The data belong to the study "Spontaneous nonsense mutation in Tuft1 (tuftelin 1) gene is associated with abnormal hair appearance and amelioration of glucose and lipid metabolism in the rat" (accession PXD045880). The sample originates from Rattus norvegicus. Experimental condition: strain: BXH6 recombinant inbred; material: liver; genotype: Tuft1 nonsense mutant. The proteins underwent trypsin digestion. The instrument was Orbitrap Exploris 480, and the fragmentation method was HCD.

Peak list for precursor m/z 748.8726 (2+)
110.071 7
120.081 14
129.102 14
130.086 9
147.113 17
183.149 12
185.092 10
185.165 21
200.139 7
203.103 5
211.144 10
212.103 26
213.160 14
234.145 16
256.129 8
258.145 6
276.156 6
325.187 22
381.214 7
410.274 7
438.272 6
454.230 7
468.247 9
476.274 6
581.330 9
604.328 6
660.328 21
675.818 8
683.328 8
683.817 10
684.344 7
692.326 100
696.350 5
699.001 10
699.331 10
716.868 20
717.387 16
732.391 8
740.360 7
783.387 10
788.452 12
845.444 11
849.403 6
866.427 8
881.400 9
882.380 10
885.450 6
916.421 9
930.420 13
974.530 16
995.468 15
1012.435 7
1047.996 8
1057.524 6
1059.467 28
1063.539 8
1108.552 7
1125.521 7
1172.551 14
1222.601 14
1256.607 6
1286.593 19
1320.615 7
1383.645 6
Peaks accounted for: imm. F = 120.081, y1-18 = 129.102, y1-17 = 130.086, y1 = 147.113, a2 = 183.149, b2 = 211.144, internal-PN = 212.103, y2 = 234.145, b3 = 325.187, y3 = 381.214, a4 = 410.274, b4 = 438.272, internal-PNIE = 454.230, y4 = 468.247, y5 = 581.330, y12-64(2+) = 660.328, y12-18(2+) = 683.328, y12-17(2+) = 683.817, y12(2+) = 692.326, y6 = 696.350, precursor-64(2+) = 716.868, precursor-17(2+) = 740.360, y7 = 783.387, y8-64 = 866.427, y8 = 930.420, y9-64 = 995.468, y9 = 1059.467, y10-64 = 1108.552, y10 = 1172.551, y11-64 = 1222.601, y11 = 1286.593, y12 = 1383.645
What it could be:
- IPNIEM[Oxidation]SDLSFSK, probability 0.99
PTMs: oxidation on M6
Calculated monoisotopic mass: 1495.7228 Da
Share of listed intensity explained: 64%
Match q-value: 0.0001
Protein match: Beta-2-microglobulin (B2m, P07151)
Taxon: Rattus norvegicus